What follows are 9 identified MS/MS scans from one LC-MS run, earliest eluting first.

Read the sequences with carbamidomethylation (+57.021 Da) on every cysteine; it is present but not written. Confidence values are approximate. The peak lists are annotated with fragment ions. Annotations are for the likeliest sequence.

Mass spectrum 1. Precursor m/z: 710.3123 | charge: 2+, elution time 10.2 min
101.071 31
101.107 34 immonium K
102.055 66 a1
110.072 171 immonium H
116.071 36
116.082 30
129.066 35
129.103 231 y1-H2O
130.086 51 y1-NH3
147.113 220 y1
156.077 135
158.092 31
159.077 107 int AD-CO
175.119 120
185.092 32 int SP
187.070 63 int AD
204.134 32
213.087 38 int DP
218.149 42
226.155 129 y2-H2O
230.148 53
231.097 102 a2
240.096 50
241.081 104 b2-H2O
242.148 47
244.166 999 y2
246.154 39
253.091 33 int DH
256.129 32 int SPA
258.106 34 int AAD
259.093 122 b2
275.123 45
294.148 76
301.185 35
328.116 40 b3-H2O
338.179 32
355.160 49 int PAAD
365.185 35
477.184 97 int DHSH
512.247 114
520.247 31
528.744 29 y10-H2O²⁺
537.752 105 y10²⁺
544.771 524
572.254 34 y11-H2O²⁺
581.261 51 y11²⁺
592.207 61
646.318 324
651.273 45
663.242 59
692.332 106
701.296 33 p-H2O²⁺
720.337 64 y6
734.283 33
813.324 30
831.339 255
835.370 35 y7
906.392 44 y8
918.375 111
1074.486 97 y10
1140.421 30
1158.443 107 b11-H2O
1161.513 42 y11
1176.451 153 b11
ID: EESPAADHSHDPK (firm)
Molecular formula: C58H86N18O24 | Calculated mass: 1418.6062 Da | Matched intensity: 57% | Bonds covered: 7 of 12 | Species: Caenorhabditis elegans | Residues the ladder does not order: P4-A5, H8-D11

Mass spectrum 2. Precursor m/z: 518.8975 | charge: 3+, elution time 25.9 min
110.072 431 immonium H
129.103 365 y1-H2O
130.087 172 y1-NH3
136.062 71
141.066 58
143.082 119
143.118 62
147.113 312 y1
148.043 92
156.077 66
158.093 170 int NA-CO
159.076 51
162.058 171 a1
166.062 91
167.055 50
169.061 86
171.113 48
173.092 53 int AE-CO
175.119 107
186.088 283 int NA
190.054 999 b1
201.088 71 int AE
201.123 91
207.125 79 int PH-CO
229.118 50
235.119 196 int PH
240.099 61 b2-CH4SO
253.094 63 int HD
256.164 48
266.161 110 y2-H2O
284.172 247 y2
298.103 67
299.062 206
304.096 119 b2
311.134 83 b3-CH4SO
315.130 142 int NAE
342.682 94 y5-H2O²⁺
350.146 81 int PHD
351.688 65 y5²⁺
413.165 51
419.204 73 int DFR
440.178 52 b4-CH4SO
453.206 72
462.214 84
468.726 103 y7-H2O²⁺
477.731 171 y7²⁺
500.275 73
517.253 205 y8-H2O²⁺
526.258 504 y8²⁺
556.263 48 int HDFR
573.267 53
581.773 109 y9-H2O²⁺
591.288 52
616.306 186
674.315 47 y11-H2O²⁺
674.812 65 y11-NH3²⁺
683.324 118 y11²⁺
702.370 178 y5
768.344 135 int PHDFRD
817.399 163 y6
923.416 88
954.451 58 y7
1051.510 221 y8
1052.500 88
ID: [Acetyl]-M[Oxidation]NAEPHDFRDHK (firm)
Molecular formula: C65H95N21O22S | Calculated mass: 1553.6681 Da | Matched intensity: 76% | Bonds covered: 8 of 11 | Species: Caenorhabditis elegans | Residues the ladder does not order: A3-E4, F8-D10

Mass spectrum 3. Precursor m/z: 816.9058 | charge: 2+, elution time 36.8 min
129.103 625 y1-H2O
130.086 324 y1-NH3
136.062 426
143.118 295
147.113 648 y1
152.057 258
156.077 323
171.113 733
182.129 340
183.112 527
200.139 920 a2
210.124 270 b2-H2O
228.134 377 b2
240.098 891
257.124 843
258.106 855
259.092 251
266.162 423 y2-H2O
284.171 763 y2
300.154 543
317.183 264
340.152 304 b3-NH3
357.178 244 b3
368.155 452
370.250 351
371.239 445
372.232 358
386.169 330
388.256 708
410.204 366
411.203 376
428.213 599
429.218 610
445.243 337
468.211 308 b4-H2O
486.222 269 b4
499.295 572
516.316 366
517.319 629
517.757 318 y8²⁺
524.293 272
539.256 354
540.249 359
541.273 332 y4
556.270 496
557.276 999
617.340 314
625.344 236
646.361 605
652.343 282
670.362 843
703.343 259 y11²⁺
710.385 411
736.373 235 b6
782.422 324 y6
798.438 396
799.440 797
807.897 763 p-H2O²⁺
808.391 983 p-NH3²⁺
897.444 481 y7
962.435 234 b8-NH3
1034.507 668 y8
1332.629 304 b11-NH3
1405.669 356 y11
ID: QVEELHDQIEQHK (firm)
Molecular formula: C69H109N21O25 | Calculated mass: 1631.7903 Da | Matched intensity: 36% | Bonds covered: 9 of 12 | Species: Caenorhabditis elegans | Residues the ladder does not order: Q1-V2, Q8-I9, E10-Q11

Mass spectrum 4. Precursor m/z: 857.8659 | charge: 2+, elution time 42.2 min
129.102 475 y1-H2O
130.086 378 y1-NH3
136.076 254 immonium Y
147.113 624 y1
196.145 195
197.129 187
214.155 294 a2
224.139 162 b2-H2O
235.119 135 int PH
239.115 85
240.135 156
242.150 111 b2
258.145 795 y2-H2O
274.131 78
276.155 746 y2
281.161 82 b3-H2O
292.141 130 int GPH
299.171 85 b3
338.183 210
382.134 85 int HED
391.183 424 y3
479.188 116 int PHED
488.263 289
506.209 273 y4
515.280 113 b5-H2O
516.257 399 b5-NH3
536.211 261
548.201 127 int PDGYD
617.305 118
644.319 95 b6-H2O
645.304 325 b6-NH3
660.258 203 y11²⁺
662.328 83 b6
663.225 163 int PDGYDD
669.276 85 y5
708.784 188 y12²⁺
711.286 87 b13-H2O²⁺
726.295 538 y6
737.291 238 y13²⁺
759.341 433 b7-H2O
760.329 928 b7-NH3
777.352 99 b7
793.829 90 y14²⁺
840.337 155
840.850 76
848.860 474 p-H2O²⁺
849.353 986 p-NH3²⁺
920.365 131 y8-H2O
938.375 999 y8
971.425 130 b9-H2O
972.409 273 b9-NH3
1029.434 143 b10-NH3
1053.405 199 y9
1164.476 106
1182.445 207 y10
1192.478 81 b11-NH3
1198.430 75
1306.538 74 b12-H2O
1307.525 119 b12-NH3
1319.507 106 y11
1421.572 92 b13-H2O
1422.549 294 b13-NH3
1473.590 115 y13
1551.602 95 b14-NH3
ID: QLGPHEDPDGYDDEK (firm)
Molecular formula: C72H103N19O30 | Calculated mass: 1713.7118 Da | Matched intensity: 87% | Bonds covered: 13 of 14 | Species: Caenorhabditis elegans | Residues the ladder does not order: P8-D9

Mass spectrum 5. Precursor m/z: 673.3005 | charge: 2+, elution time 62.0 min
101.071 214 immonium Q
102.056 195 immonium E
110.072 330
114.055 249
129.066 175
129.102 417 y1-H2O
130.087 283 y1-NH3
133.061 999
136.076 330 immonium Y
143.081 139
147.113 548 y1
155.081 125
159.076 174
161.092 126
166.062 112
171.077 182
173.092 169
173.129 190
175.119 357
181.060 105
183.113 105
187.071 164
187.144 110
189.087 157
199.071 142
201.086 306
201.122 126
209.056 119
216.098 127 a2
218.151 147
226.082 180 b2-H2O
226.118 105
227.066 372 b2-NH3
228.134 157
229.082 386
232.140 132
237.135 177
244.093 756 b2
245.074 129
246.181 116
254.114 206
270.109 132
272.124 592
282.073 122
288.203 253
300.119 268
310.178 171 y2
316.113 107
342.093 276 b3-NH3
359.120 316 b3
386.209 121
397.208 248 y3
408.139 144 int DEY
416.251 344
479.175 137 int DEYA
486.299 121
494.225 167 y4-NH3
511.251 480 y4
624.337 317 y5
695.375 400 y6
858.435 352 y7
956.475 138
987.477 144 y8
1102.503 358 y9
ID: DQDEYAINSYK (firm)
Molecular formula: C58H84N14O23 | Calculated mass: 1344.5834 Da | Matched intensity: 45% | Bonds covered: 9 of 10 | Species: Caenorhabditis elegans | Residues the ladder does not order: D1-Q2

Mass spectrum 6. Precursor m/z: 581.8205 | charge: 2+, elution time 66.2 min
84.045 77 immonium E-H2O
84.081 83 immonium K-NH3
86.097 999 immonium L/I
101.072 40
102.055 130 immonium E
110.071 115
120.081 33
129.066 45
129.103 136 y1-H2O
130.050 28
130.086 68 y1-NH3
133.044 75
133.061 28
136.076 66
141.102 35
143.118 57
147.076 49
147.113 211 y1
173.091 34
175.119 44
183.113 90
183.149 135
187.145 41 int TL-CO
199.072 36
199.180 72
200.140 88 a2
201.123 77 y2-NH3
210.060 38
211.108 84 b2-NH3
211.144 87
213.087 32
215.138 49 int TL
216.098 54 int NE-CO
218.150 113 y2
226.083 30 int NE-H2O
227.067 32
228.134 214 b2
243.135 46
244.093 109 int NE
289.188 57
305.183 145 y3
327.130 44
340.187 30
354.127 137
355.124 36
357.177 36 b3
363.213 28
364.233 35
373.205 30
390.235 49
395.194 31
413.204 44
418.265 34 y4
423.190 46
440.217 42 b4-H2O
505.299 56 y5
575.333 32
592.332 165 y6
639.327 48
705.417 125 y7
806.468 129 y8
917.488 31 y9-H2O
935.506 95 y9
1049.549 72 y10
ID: INETLSSISAK (firm)
Molecular formula: C49H87N13O19 | Calculated mass: 1161.6241 Da | Matched intensity: 65% | Bonds covered: 10 of 10 | Species: Caenorhabditis elegans | Residues the ladder does not order: none

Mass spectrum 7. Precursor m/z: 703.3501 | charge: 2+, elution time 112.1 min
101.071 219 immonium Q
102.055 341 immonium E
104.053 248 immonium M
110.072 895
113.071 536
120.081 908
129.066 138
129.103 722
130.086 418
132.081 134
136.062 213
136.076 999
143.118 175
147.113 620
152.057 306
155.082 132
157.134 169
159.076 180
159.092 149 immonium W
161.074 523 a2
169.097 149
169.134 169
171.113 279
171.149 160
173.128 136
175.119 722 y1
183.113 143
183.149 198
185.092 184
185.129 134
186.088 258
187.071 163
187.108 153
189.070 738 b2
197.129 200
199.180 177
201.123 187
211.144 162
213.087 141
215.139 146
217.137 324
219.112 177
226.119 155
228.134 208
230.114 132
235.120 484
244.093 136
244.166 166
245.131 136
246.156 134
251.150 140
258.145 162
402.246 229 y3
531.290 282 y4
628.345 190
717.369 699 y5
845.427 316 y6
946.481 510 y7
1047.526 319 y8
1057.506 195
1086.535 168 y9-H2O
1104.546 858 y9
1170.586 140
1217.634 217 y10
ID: GMLGTTQWENLR (firm)
Molecular formula: C60H96N18O19S | Calculated mass: 1404.6820 Da | Matched intensity: 34% | Bonds covered: 9 of 11 | Species: Caenorhabditis elegans | Residues the ladder does not order: G1-M2, N10-L11

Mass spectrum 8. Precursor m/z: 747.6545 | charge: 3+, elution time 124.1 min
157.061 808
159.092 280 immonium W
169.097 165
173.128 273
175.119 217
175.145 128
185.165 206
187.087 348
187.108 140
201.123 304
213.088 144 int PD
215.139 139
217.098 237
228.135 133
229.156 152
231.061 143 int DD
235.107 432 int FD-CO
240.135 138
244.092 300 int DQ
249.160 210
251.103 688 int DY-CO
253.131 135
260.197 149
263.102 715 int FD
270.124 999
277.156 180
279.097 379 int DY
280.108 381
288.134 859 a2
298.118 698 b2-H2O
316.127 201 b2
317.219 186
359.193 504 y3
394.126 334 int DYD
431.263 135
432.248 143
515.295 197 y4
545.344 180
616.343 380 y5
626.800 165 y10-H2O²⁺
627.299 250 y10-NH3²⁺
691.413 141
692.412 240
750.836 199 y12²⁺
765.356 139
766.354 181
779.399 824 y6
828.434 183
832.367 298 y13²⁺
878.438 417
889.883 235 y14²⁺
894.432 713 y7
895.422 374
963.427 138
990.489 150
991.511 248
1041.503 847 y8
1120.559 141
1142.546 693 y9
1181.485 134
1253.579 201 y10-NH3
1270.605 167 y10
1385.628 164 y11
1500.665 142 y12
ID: EWFDYDDQTFDYTRPDK (firm)
Molecular formula: C102H133N23O35 | Calculated mass: 2239.9334 Da | Matched intensity: 57% | Bonds covered: 13 of 16 | Species: Caenorhabditis elegans | Residues the ladder does not order: E1-W2, P15-K17

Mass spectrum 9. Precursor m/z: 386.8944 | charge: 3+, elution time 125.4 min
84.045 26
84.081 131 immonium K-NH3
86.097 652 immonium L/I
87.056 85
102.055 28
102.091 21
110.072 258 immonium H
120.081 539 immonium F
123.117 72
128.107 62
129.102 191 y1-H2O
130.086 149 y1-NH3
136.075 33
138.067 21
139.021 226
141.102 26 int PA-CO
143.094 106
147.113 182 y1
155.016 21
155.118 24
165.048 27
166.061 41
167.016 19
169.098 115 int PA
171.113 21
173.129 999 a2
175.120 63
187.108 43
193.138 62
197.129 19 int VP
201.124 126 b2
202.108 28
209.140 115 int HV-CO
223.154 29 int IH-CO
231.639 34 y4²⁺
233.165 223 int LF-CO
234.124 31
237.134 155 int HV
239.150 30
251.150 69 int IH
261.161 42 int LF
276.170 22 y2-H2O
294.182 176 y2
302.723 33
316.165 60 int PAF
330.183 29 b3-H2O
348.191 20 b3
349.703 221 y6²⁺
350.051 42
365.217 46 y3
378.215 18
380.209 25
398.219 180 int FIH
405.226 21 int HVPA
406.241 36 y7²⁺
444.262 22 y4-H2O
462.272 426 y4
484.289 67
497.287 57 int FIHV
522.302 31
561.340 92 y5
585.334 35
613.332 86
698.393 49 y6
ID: SLFIHVPAFK (firm)
Molecular formula: C58H87N13O12 | Calculated mass: 1157.6597 Da | Matched intensity: 79% | Bonds covered: 8 of 9 | Species: Caenorhabditis elegans | Residues the ladder does not order: S1-L2

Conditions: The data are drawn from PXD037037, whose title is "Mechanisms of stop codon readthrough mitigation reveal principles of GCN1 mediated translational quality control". Organisms in this study: Caenorhabditis elegans and Homo sapiens. enzyme=trypsin. Data were collected with HCD fragmentation on Q Exactive HF.